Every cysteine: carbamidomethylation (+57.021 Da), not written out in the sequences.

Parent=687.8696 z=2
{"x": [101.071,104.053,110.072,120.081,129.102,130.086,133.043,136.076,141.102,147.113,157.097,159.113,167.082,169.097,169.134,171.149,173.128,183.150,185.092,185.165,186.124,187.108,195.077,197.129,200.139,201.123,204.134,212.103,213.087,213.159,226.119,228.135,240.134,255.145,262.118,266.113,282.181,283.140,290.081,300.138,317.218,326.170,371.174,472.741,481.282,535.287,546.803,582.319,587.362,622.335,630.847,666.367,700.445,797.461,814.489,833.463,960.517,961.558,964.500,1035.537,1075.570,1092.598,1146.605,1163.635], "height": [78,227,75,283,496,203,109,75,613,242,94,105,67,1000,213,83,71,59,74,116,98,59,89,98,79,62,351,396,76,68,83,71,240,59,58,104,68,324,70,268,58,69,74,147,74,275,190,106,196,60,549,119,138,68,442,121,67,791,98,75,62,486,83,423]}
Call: (+43.01)-APAMFNIRNIGK (medium, 75%)
Measured neutral mass: 1373.725 Da
Explained peaks: 104.053 -> immonium M, 120.081 -> immonium F, 129.102 -> y1-H2O, 130.086 -> y1-NH3, 141.102 -> internal-PA-CO, 147.113 -> y1, 169.097 -> internal-PA, 186.124 -> y2-H2O, 187.108 -> y2-NH3, 200.139 -> internal-NI-CO, 204.134 -> y2, 212.103 -> b2, 228.135 -> internal-NI, 255.145 -> a3, 262.118 -> internal-FN, 283.140 -> b3, 300.138 -> internal-PAM, 317.218 -> y3, 472.741 -> b8 2+, 481.282 -> y8 2+, 546.803 -> y9 2+, 582.319 -> y10 2+, 587.362 -> y5, 622.335 -> y11-NH3 2+, 630.847 -> y11 2+, 700.445 -> y6, 797.461 -> y7-NH3, 814.489 -> y7, 961.558 -> y8, 1075.570 -> y9-NH3, 1092.598 -> y9, 1146.605 -> y10-NH3, 1163.635 -> y10

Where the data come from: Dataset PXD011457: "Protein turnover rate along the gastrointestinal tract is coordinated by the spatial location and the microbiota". Organism: Mus musculus. Digestion: trypsin. These are HCD spectra.